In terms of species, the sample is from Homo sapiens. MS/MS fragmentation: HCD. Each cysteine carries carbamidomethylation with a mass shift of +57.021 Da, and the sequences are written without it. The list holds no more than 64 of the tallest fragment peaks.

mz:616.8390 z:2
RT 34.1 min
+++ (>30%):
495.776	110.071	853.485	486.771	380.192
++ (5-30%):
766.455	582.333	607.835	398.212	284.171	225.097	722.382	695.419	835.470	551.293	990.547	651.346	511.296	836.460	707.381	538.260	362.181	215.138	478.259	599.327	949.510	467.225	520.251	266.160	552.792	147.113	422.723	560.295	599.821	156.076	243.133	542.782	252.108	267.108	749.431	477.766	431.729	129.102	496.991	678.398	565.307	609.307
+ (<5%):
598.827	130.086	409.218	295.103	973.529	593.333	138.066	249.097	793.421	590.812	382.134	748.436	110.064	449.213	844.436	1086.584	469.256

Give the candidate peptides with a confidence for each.
LEHSALAINHK, probability 99%

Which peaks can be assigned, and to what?
110.07 (imm(H)), 129.10 (y1-H2O), 130.09 (y1-NH3), 147.11 (y1), 215.14 (a2), 225.10 (internal HS), 243.13 (b2), 249.10 (internal EH-H2O), 252.11 (internal NH), 266.16 (y2-H2O), 267.11 (internal EH), 284.17 (y2), 362.18 (b3-H2O), 380.19 (b3), 398.21 (y3), 409.22 (internal HSAL), 449.21 (b4-H2O), 467.23 (b4), 486.77 (y9-H2O 2+), 495.78 (y9 2+), 511.30 (y4), 520.25 (b5-H2O), 538.26 (b5), 551.29 (y10-H2O 2+), 560.30 (y10 2+), 565.31 (y5-NH3), 582.33 (y5), 607.84 (p-H2O 2+), 651.35 (b6), 678.40 (y6-NH3), 695.42 (y6), 722.38 (b7), 749.43 (y7-NH3), 766.46 (y7), 835.47 (b8), 836.46 (y8-NH3), 853.49 (y8), 949.51 (b9), 973.53 (y9-NH3), 990.55 (y9)

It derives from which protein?
CTP synthase 1 (CTPS1, P17812), residues 321 to 331 (not unique: other genes encoding it, 1).

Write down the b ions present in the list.
b2, b3, b4, b5, b6, b7, b8 and b9.

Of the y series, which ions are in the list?
y1, y2, y3, y4, y5, y6, y7, y8, y9 and y10.

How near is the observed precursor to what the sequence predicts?
The theoretical m/z is 616.8409, which gives an error of -3.1 ppm.